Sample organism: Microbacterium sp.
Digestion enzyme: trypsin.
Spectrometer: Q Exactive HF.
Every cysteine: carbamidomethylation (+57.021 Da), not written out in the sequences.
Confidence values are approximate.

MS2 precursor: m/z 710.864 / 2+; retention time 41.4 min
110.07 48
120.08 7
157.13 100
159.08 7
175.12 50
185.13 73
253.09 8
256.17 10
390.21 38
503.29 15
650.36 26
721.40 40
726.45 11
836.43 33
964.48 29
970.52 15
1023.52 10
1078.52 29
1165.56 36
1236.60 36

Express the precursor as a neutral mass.
Using (m/z − 1.00728) × 2, the mass is 1419.713 Da.

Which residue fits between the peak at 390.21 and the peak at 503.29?
With a residue mass of 113.08, leucine or isoleucine (L/I) matches the gap of 113.08.

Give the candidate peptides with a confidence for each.
AIASNQDAFLSQR (99%)

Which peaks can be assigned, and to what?
120.08 -> imm. F; 157.13 -> a2; 159.08 -> internal AS; 175.12 -> y1; 185.13 -> b2; 256.17 -> b3; 390.21 -> y3; 503.29 -> y4; 650.36 -> y5; 721.40 -> y6; 836.43 -> y7; 964.48 -> y8; 1165.56 -> y10; 1236.60 -> y11

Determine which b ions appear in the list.
b2 and b3.